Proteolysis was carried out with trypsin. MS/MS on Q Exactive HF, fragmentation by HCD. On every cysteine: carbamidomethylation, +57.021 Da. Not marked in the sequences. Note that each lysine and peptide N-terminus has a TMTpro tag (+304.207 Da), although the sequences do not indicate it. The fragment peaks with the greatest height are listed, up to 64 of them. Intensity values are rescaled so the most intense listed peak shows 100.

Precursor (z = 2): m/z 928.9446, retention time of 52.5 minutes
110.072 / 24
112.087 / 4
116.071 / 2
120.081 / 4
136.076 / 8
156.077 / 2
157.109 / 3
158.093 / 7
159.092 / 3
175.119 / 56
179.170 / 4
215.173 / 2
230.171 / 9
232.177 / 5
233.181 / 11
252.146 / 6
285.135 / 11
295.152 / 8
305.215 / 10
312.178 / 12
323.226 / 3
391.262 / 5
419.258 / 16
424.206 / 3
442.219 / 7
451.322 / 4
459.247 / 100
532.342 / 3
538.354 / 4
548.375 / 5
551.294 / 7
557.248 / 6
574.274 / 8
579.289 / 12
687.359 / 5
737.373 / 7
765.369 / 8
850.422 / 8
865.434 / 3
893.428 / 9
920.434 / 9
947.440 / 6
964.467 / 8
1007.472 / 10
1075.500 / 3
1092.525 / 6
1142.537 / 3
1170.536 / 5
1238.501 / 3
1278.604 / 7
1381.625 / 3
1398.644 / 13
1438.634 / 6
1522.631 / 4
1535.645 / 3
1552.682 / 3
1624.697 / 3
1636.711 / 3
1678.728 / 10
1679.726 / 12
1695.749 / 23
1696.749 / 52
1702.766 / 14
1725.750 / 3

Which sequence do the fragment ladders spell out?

Precursor (2+) at m/z 928.9446: neutral mass 1855.875 Da.

y series (read from the C-terminus; start 19.018, water plus a proton):
y1 175.119: +156.101 = R
y2 312.178: +137.059 = H
y3 459.247: +147.069 = F
y4 574.274: +115.027 = D
y5 687.359: +113.085 = L/I
y6 850.422: +163.063 = Y
y7 964.467: +114.045 = N
y8 1092.525: +128.058 = Q
y9 1278.604: +186.079 = W
y10 1438.634: +160.030 = C(+57.02)
Going from the last y ion to the whole peptide (MH+): 418.25 = N with the terminal +304.21

The b series is read from the N-terminus and starts from a proton (1.007):
b1 419.258: +418.251 = N with the terminal +304.21
b2 579.289: +160.031 = C(+57.02)
b3 765.369: +186.080 = W
b4 893.428: +128.059 = Q
b5 1007.472: +114.044 = N
b6 1170.536: +163.064 = Y
b8 1398.644: +228.108 = a gap consistent with D + L/I, or E + V, or M + P
Spacing between the final b ion and MH+ minus water: 440.23 = unidentified residues

The matched sequence, NCWQNYLDFHR, has a theoretical mass of 1855.875 Da. Note that the steps do not separate L from I.

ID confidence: 0.99
Ions assigned: y3 = 459.247, y1 = 175.119, imm(H) = 110.072, b1 = 419.258, b8 = 1398.644, b2 = 579.289, y2 = 312.178, int FH = 285.135, whole tag = 305.215, b5 = 1007.472, precursor-NH3 2+ = 920.434, b4 = 893.428, b3 = 765.369, y7 = 964.467, y4 = 574.274, imm(Y) = 136.076, y6 = 850.422, y2-NH3 = 295.152, a3 = 737.373, y1-NH3 = 158.093, a2 = 551.294, y3-NH3 = 442.219, y9 = 1278.604, y4-NH3 = 557.248, y8 = 1092.525, y10 = 1438.634, y7-NH3 = 947.440, b6 = 1170.536, y5 = 687.359, a1 = 391.262, imm(R-NH3) = 112.087, imm(F) = 120.081, y8-NH3 = 1075.500, imm(W) = 159.092, a6 = 1142.537, y1-H2O = 157.109, a4 = 865.434, b8-NH3 = 1381.625